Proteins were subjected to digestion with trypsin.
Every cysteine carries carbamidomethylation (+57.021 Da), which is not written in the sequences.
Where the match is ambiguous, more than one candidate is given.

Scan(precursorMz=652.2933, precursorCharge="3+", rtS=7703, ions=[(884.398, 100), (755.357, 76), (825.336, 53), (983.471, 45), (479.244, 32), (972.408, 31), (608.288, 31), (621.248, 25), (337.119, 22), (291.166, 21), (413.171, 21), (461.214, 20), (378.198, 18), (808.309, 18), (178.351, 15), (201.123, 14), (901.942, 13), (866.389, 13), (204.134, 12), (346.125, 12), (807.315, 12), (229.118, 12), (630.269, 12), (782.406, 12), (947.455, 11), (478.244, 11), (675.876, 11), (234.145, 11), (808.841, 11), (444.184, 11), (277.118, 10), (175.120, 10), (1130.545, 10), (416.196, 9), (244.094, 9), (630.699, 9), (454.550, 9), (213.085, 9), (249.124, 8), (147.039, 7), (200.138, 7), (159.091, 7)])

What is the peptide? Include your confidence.
QQGFCFGFVEFETSSGK
P(correct): 0.99
Other contenders: none close

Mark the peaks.
m/z 201.12: int VE-CO
m/z 204.13: y2
m/z 229.12: int VE
m/z 249.12: int EF-CO
m/z 277.12: int EF
m/z 291.17: y3
m/z 378.20: y4
m/z 444.18: b4-NH3
m/z 461.21: b4
m/z 479.24: y5
m/z 608.29: y6
m/z 621.25: b5
m/z 755.36: y7
m/z 807.32: b7-H2O
m/z 808.31: b7-NH3
m/z 825.34: b7
m/z 866.39: y8-H2O
m/z 884.40: y8
m/z 972.41: b8
m/z 983.47: y9
m/z 1130.55: y10